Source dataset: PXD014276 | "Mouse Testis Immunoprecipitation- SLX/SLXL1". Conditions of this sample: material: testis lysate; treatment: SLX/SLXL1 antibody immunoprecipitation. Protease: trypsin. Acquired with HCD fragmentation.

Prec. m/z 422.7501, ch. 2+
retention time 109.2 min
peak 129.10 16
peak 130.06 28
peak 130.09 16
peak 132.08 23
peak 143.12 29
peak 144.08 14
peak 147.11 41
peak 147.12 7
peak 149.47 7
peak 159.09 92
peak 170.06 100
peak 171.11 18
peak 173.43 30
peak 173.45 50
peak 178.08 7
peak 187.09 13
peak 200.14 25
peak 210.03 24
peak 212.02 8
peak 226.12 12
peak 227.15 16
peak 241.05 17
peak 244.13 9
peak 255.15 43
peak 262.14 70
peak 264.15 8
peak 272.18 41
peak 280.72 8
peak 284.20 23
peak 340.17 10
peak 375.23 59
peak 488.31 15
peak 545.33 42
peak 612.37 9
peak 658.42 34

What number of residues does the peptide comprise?
Number of residues: 7.

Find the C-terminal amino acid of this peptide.
Lysine (K).

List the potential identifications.
WLGILDK, probability 0.99

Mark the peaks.
immonium W 159.09, y2 262.14, y3 375.23, y5 545.33, y1 147.11, a2 272.18, y6 658.42, LG-CO internal 143.12, LGI internal 284.20, LG internal 171.11, y1-NH3 130.09, y1-H2O 129.10, y4 488.31, y2-H2O 244.13

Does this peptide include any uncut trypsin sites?
No missed cleavages.

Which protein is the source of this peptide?
Dynein axonemal heavy chain 17 (Dnah17, Q69Z23), residues 3934 to 3940.

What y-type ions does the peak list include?
y1, y2, y3, y4, y5 and y6.

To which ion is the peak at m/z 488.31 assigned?
Ion: y4. m/z: 488.31. Corresponds to the last 4 residues (ILDK), charge 1+.